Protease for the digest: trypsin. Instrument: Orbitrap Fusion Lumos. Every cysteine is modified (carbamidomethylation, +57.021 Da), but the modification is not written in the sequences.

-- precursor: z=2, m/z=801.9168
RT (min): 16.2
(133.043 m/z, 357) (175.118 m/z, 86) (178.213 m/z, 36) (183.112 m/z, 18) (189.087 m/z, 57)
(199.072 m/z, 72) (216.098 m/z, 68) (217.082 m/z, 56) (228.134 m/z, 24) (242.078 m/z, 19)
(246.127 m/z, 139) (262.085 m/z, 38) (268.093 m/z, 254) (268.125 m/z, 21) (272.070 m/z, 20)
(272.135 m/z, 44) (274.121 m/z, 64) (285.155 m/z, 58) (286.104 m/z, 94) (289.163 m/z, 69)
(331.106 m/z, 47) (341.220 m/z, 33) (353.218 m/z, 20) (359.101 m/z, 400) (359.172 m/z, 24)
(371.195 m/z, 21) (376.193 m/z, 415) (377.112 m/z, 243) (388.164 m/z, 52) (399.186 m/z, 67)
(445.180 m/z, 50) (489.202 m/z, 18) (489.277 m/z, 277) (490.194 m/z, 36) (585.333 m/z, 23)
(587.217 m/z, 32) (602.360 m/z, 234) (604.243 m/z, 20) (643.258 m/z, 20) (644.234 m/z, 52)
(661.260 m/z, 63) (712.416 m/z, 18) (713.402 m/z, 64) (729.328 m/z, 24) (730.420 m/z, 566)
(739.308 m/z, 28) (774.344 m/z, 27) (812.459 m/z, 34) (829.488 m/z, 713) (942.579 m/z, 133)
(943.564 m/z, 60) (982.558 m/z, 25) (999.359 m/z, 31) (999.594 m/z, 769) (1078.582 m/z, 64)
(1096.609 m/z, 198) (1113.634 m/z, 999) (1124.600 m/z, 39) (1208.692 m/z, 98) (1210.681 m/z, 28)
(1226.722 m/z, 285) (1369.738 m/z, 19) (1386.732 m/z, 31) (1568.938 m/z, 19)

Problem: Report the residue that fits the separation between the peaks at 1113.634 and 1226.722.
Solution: It works out to 113.088, which fits leucine or isoleucine (L/I) (residue mass 113.084).

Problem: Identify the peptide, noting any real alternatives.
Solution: DTCLNGLVQLLSNR (99%)

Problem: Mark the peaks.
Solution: Imm-C(cam) (133.04), y1+ (175.12), a2+ (189.09), b2-H2O+ (199.07), b2+ (217.08), LN internal (228.13), CL-CO internal (246.13), TC internal (262.09), y2-NH3+ (272.14), CL internal (274.12), LNG internal (285.16), y2+ (289.16), LVQ internal (341.22), b3-H2O+ (359.10), y3+ (376.19), b3+ (377.11), CLN internal (388.16), y4+ (489.28), b4+ (490.19), y5-NH3+ (585.33), b5-NH3+ (587.22), y5+ (602.36), b5+ (604.24), b6-NH3+ (644.23), b6+ (661.26), y6-H2O+ (712.42), y6+ (730.42), b7+ (774.34), y7-NH3+ (812.46), y7+ (829.49), y8+ (942.58), y9-NH3+ (982.56), y9+ (999.59), y10-NH3+ (1096.61), y10+ (1113.63), y11+ (1226.72)

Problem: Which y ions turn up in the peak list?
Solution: y1, y2, y3, y4, y5, y6, y7, y8, y9, y10 and y11.

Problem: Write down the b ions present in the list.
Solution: b2, b3, b4, b5, b6 and b7.